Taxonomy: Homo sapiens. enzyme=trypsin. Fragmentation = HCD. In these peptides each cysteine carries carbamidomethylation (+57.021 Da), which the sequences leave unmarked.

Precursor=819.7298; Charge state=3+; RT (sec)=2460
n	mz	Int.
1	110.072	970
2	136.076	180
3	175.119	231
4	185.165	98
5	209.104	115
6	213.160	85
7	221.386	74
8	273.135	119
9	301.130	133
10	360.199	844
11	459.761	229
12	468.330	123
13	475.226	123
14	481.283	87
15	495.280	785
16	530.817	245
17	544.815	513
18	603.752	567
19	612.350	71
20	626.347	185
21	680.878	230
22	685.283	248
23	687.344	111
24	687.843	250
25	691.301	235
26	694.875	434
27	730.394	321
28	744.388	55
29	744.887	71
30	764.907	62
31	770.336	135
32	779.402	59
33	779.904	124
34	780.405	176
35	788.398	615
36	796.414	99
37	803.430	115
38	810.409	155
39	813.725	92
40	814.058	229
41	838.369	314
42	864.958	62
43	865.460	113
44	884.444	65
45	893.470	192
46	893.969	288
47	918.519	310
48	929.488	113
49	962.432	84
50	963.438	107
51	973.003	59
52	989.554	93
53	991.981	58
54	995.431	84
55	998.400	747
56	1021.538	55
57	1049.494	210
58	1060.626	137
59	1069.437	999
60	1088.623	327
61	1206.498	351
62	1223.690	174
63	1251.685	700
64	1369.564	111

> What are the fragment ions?
  110.072 H immonium
  136.076 Y immonium
  175.119 y1
  185.165 a2
  209.104 internal HA
  213.160 b2
  273.135 internal YH-CO
  301.130 internal YH
  360.199 y3
  459.761 b8^2
  468.330 b4
  475.226 y4
  495.280 b9^2
  544.815 b10^2
  603.752 y10^2
  626.347 b11^2
  685.283 y11^2
  691.301 y6
  694.875 b12^2
  730.394 b13^2
  770.336 y13^2
  810.409 b14^2
  813.725 prec-H2O^3
  814.058 prec-NH3^3
  838.369 y7
  918.519 b8
  989.554 b9
  991.981 b17^2
  995.431 y17^2
  998.400 y8
  1049.494 b18^2
  1060.626 a10
  1069.437 y9
  1088.623 b10
  1206.498 y10
  1223.690 a11
  1251.685 b11
  1369.564 y11

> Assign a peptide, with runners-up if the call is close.
#1 LVVRPHTDAVYHACFSEDGQR	0.99

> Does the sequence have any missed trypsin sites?
No site was missed.

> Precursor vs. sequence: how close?
Calculation gives m/z 819.7291, hence an error of +0.8 ppm.

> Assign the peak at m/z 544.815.
Ion: b10^2. m/z: 544.815. Corresponds to the first 10 residues (LVVRPHTDAV), charge 2+.

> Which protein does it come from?
Apoptotic protease-activating factor 1 (APAF1, O14727), residues 609 to 629.